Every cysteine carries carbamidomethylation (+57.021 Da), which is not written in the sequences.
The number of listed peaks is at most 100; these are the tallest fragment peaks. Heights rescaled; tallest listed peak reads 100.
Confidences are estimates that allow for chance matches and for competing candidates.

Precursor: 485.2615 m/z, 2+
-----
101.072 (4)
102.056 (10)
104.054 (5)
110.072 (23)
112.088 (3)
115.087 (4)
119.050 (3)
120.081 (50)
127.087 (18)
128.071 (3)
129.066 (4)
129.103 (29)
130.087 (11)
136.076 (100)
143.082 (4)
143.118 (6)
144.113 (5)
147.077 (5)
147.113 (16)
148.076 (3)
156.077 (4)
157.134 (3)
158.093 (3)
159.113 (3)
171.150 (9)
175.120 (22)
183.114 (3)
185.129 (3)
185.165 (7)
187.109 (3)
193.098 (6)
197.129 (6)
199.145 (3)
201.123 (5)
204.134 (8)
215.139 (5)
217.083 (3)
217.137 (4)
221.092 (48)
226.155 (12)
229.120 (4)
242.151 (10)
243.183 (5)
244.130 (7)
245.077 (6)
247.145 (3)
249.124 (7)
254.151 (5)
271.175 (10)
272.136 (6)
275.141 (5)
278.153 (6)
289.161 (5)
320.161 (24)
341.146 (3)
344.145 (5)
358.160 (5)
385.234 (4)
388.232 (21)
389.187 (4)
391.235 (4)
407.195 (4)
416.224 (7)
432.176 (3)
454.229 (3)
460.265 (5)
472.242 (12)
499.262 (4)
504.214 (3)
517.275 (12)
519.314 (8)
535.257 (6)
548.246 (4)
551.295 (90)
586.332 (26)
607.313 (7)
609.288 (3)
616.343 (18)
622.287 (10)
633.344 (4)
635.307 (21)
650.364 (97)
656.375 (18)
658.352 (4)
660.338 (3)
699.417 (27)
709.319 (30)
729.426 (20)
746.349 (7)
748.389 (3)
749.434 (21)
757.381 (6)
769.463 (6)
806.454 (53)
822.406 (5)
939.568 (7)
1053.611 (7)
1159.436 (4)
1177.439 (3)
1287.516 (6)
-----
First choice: YGVVYVNR
Assignment confidence: firm, 99%
Modifications: none
Elemental formula: C45H68N12O12
Explained intensity: 43%
Bonds covered: 7 of 7
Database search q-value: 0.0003
Neutral mass: 968.508 Da
Marked peaks: 175.120 -> y_1+, 289.161 -> y_2+, 388.232 -> y_3+, 551.295 -> y_4+, 650.364 -> y_5+, 749.434 -> y_6+, 806.454 -> y_7+, 221.092 -> b_2+, 320.161 -> b_3+, 158.093 -> y_1-NH3+, 272.136 -> y_2-NH3+, 633.344 -> y_5-NH3+, 193.098 -> a_2+, 171.150 -> VV-CO internal, 199.145 -> VV internal, 112.088 -> immonium R-NH3, 136.076 -> immonium Y

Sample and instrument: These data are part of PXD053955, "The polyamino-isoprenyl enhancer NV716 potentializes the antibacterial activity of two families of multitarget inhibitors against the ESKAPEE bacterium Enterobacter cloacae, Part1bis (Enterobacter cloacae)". Sample species: Enterobacter cloacae. Recorded for this sample: strain: ATCC 23355; material: cell lysate; extract: streptavidin enrichment of click-labelled proteins. The protease here was trypsin. What were the spectra measured on? Q Exactive Plus. These are deconvoluted peaks, so an ion of higher charge, the precursor included, can appear at its 1+ m/z.